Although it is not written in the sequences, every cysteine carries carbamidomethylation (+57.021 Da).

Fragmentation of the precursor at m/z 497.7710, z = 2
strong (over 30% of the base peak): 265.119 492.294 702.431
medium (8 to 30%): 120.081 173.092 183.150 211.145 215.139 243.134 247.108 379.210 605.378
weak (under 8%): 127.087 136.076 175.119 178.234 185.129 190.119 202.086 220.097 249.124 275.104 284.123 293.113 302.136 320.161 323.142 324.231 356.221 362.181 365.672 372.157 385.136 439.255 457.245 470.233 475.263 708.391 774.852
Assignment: EYPIIGFR (almost certain)
Mods: none
Precursor error: -0.9 ppm
Backbone bonds with an ion: 5 of 7
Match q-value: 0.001
Stretches of unproven order: E1-Y2, G6-F7
Peak assignments: 120.08 imm. F, 136.08 imm. Y, 175.12 y1, 183.15 int. PI-CO, 211.15 int. PI, 265.12 a2, 275.10 b2-H2O, 293.11 b2, 324.23 int. PII, 362.18 y3-NH3, 372.16 b3-H2O, 379.21 y3, 475.26 y4-NH3, 492.29 y4, 605.38 y5, 702.43 y6

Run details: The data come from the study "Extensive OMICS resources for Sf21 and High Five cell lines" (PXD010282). Organisms in this study: Spodoptera frugiperda and Trichoplusia ni. Enzyme used for proteolysis: trypsin. The software merged each recognised isotope cluster into one peak at charge 1.